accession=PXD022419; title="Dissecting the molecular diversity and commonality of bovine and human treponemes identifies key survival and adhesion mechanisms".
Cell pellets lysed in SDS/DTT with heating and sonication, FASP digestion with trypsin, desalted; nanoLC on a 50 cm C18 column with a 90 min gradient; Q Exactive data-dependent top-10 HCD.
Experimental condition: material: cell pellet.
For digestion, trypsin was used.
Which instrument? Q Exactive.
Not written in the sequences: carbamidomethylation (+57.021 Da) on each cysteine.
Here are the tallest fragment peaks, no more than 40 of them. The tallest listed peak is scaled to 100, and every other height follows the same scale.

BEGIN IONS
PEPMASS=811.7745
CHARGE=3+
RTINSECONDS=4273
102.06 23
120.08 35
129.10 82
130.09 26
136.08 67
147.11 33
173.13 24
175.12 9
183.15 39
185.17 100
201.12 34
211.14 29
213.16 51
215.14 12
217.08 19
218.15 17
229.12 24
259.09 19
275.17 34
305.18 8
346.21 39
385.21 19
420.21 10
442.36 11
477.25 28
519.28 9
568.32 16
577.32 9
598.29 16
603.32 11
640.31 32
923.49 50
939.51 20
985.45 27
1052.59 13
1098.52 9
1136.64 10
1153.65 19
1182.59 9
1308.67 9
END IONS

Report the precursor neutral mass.
The expression (m/z − 1.00728) × 3 evaluates to 2432.302 Da.

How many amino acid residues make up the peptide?
23 amino acid residues.

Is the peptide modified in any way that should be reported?
No modifications to list.

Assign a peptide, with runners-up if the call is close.
IVGDLKPSEITVEELGLYMAGAK [0.99]

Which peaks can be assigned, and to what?
102.06 [immonium E], 129.10 [y1-H2O], 130.09 [y1-NH3], 136.08 [immonium Y], 147.11 [y1], 185.17 [a2], 201.12 [y2-NH3], 213.16 [b2], 215.14 [internal IT], 218.15 [y2], 229.12 [internal DL], 259.09 [internal EE], 275.17 [y3], 305.18 [b6-NH3++], 346.21 [y4], 385.21 [b4], 477.25 [y5], 568.32 [b11-H2O++], 577.32 [b11++], 640.31 [y6], 923.49 [y9], 939.51 [b9], 1052.59 [b10], 1136.64 [b11-NH3], 1153.65 [b11]
Probably co-isolated: TDEAPNSAIDIPLLSTYDVDSAK (3+, m/z 812.40): 217.08 [b2], 420.21 [y4], 519.28 [y5], 985.45 [y9], 1308.67 [y12]